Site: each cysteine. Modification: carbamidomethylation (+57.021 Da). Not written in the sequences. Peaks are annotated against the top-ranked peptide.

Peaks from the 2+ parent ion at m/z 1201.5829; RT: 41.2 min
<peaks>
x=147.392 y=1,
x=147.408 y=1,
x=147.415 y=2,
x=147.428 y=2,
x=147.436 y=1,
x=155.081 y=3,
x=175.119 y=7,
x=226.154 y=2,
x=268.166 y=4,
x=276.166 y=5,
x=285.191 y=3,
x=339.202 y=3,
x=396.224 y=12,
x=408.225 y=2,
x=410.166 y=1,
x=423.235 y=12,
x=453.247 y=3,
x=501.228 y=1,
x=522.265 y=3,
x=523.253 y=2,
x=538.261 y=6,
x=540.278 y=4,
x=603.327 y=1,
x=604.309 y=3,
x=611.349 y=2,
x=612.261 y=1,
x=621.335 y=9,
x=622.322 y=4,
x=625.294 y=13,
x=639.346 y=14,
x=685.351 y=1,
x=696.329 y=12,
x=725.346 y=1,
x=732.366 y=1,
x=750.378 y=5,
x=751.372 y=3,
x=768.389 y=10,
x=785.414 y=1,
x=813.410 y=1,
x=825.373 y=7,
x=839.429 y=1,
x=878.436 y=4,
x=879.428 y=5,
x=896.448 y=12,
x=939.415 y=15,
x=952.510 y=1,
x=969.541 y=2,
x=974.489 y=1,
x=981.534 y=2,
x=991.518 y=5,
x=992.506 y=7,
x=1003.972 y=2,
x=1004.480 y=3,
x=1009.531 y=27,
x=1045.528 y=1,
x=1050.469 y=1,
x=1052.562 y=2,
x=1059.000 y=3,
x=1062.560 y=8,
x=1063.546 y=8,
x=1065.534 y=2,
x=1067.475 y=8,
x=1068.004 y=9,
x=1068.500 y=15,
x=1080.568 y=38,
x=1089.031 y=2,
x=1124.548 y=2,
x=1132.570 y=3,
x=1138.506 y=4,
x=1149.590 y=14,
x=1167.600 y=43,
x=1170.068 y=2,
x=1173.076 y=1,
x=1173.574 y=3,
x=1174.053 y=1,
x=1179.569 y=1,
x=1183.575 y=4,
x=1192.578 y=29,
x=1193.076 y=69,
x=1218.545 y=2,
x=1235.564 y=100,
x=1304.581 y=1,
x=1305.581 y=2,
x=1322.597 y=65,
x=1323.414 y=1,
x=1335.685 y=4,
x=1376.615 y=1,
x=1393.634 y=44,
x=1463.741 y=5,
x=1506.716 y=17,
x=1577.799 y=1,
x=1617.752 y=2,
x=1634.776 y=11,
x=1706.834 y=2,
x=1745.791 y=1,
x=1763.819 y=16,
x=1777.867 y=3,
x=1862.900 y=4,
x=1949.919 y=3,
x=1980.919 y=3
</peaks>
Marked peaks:
155.08	b2
175.12	y1
268.17	b3
276.17	y2
339.20	int. PLQ
396.22	b4
423.24	y3
453.25	b5
522.27	b6-H2O
523.25	b6-NH3
538.26	y4
540.28	b6
611.35	a7
621.34	b7-H2O
622.32	b7-NH3
625.29	y5
639.35	b7
696.33	y6
750.38	b8-H2O
768.39	b8
825.37	y7
878.44	b9-H2O
879.43	b9-NH3
896.45	b9
939.42	y8
981.53	a10
991.52	b10-H2O
992.51	b10-NH3
1003.97	y19²⁺
1004.48	y19²⁺ isotope
1009.53	b10
1059.00	y20-H2O²⁺
1062.56	b11-H2O
1063.55	b11-NH3
1067.48	y9
1068.00	y20²⁺
1068.50	y20²⁺ isotope
1080.57	b11
1124.55	y21²⁺
1138.51	y10
1149.59	b12-H2O
1167.60	b12
1173.08	y22²⁺
1173.57	y22²⁺ isotope
1192.58	precursor-H2O²⁺
1193.08	precursor-NH3²⁺
1218.55	y11-NH3
1235.56	y11
1304.58	y12-H2O
1305.58	y12-NH3
1322.60	y12
1335.69	b14
1376.62	y13-NH3
1393.63	y13
1463.74	b15
1506.72	y14
1577.80	b16
1617.75	y15-NH3
1634.78	y15
1706.83	b17
1763.82	y16
1777.87	b18
1862.90	y17
1949.92	y18
Ranked matches: {"GPLQGSVEQLASPAQNEASDFTR": "99%"}
Modifications: none
Chemical formula: C101H160N30O38
Share of listed intensity explained: 92%
Bond coverage: 22 of 22
Residues whose order the peaks leave open: none

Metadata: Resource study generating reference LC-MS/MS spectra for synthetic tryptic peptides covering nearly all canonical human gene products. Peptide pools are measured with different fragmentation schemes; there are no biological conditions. Conditions of this sample: run type: standard. Fragmentation type: HCD. These are synthetic peptides, not a digest.